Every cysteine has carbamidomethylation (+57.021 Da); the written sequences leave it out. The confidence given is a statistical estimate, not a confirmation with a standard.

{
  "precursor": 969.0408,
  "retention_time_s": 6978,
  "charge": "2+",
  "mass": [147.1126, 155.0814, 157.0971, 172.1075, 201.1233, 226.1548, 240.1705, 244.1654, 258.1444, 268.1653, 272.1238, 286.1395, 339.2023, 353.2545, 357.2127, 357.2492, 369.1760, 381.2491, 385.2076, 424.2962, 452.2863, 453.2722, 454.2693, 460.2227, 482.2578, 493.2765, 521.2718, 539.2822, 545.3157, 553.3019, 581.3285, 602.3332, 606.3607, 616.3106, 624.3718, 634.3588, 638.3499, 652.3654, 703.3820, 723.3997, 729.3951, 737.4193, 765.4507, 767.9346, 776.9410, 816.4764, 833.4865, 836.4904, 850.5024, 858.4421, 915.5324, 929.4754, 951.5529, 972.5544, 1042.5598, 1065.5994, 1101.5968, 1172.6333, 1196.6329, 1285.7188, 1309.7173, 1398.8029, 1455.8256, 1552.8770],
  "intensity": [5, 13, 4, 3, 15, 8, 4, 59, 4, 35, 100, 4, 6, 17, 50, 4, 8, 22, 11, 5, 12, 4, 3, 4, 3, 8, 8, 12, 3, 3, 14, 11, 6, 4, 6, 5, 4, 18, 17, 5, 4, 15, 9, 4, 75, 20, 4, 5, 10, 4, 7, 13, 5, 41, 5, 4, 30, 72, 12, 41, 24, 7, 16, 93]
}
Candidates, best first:
* VGDIPGLIAEGVITGGMIPK, probability 0.99
Modified residues: none
Precursor error: -1.7 ppm
Share of listed intensity explained: 79%
Bond coverage: 16 of 19
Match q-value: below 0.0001
Protein match: Acetylglutamate kinase (argB, A0A3G8M0Z5)
Precursor neutral mass: 1936.067 Da
Residues whose order the peaks leave open: V1-G2, V12-I13, G16-M17
Annotation: y1 147.11; int PG 155.08; b2 157.10; y2-H2O 226.15; y2 244.17; int IPG 268.17; b3 272.12; int GDI 286.14; a4 357.21; y3 357.25; int IPGL 381.25; b4 385.21; int PGLIA 452.29; a5 454.27; b5 482.26; b6-H2O 521.27; b6 539.28; y5 545.32; int PGLIAE 581.33; y6 602.33; a7 624.37; b7-H2O 634.36; b7 652.37; y7 703.38; b8 765.45; y16-H2O++ 767.93; y16++ 776.94; y17++ 833.49; b9 836.49; y9 915.53; y10 972.55; y11 1101.60; y12 1172.63; y13 1285.72; y14 1398.80; y15 1455.83; y16 1552.88

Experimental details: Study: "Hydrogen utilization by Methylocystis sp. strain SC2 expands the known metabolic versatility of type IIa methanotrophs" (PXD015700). Organism(s): Methylocystis hydrogenophila. Digestion was done with trypsin. For these measurements the instrument was Q Exactive.